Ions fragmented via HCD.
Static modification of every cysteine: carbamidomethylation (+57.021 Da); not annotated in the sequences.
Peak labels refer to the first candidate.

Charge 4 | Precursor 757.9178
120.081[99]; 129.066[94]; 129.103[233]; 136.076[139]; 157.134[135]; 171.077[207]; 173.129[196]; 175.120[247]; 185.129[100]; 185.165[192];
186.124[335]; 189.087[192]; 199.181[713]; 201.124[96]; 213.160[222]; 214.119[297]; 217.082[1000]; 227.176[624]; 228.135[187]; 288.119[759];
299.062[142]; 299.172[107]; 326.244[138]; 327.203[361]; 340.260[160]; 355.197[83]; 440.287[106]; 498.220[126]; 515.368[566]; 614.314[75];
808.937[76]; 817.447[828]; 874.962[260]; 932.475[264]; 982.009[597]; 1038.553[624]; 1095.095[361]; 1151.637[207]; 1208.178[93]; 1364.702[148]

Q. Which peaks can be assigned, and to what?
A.
- 175.120: y1 +R
- 515.368: y4 +KLV
- 1364.702: y12
- 817.447: y14²⁺ +LR
- 874.962: y15²⁺ +D
- 932.475: y16²⁺ +D
- 982.009: y17²⁺ +V
- 1038.553: y18²⁺ +I
- 1095.095: y19²⁺ +I
- 1151.637: y20²⁺ +L
- 1208.178: y21²⁺ +L
- 217.082: b2 +TD
- 288.119: b3 +A
- 614.314: b6 +LNV
- 808.937: y14-NH3²⁺
- 498.220: b5-NH3
- 189.087: a2
- 157.134: internal AL-CO
- 173.129: internal SL-CO
- 185.129: internal AL
- 185.165: internal VL-CO
- 186.124: internal NV-CO
- 199.181: internal LL-CO
- 201.124: internal SL
- 213.160: internal VL
- 214.119: internal NV
- 227.176: internal LL
- 228.135: internal LN
- 299.172: internal ALN
- 326.244: internal VLL
- 327.203: internal LNV
- 340.260: internal LLI
- 355.197: internal PSLG
- 440.287: internal LNVL
- 136.076: immonium Y

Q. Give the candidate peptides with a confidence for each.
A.
1. TDALNVLLIIVDDLRPSLGCYGDKLVR (confident, 99%)

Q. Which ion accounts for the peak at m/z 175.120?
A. m/z 175.120 is y1: the last residue (R), charge 1+.

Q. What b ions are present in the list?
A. b2, b3 and b6.

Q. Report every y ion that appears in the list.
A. y1, y4, y12, y14, y15, y16, y17, y18, y19, y20 and y21.